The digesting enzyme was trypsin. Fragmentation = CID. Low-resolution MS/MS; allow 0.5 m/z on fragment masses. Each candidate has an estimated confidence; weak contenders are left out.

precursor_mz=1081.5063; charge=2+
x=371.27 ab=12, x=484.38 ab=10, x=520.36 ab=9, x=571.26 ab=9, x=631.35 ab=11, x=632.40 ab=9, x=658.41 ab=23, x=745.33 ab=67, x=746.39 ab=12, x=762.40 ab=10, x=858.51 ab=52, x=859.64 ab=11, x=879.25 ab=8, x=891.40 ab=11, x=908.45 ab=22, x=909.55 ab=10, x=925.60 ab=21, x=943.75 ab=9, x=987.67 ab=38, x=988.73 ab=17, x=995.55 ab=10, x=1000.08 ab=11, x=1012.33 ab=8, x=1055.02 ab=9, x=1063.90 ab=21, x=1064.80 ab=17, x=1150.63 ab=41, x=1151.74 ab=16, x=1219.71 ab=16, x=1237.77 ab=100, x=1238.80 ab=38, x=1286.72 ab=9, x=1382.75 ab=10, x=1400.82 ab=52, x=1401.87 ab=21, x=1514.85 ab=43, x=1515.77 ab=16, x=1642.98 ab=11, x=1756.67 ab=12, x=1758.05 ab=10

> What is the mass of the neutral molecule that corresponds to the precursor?
Applying (m/z − 1.00728) × 2 yields 2160.998 Da.

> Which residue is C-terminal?
Lysine, i.e. K.

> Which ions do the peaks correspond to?
y3 = 371.27; y4 = 484.38; b4 = 520.36; y5 = 571.26; b5-NH3 = 631.35; y6 = 658.41; y7 or b6-NH3 = 745.33; b6 = 762.40; y8 = 858.51; y8 isotope = 859.64; y15^2+ = 879.25; b7-NH3 = 908.45; b7-NH3 isotope = 909.55; b7 = 925.60; y16^2+ = 943.75; y9 = 987.67; y9 isotope = 988.73; b8-NH3 = 995.55; y17^2+ = 1000.08; b8 = 1012.33; y10 = 1150.63; y10 isotope = 1151.74; y11-H2O = 1219.71; y11 = 1237.77; y11 isotope = 1238.80; b10-H2O = 1286.72; y12-H2O = 1382.75; y12 = 1400.82; y12 isotope = 1401.87; y13 = 1514.85; y13 isotope = 1515.77; y14 = 1642.98; y15 = 1756.67

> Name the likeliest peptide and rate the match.
YLENQNYSYELSSSLSEK[+8.0142]
P(correct): 0.99
Other candidates: nothing close

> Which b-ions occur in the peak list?
b4, b6, b7 and b8.

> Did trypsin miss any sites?
Count: 0.

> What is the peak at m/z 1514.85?
mz=1514.85; ion=y13; description=the last 13 residues (NYSYELSSSLSEK), charge 1+